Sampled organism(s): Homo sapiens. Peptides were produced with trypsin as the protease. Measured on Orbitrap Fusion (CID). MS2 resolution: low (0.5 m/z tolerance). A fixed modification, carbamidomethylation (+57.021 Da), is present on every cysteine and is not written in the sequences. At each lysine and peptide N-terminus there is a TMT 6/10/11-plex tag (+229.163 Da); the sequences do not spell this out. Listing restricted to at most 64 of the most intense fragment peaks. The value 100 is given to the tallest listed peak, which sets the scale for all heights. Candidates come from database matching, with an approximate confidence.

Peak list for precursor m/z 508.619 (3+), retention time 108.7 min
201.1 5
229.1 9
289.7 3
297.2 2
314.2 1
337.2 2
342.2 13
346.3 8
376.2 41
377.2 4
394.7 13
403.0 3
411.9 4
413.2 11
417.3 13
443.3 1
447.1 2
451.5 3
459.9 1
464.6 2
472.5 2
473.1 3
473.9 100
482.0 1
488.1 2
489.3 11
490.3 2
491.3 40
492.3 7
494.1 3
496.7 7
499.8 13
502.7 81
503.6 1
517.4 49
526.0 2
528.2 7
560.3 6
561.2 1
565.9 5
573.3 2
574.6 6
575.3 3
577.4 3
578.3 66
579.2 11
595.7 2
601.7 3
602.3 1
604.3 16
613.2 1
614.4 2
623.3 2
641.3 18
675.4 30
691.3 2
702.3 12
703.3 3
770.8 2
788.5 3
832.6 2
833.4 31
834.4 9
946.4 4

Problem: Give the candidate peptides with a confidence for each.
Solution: TELEMLSDK (99%)

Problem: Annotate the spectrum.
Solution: 289.7 = y3²⁺ | 346.3 = y4²⁺ | 376.2 = y1 | 377.2 = y1+i | 411.9 = y5²⁺ | 417.3 = b5²⁺ | 473.9 = b6²⁺ | 491.3 = y2 | 492.3 = y2+i | 502.7 = prec-H2O³⁺ | 517.4 = b7²⁺ | 560.3 = y3-H2O | 561.2 = y3-H2O+i | 565.9 = b8-H2O²⁺ | 578.3 = y3 | 579.2 = y3+i | 691.3 = y4 | 702.3 = b4 | 703.3 = b4+i | 833.4 = b5 | 834.4 = b5+i | 946.4 = b6

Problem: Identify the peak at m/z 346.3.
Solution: The signal at m/z 346.3 corresponds to y4²⁺, namely the last 4 residues (LSDK), charge 2+.

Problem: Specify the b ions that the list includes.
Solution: b4, b5, b6 and b7.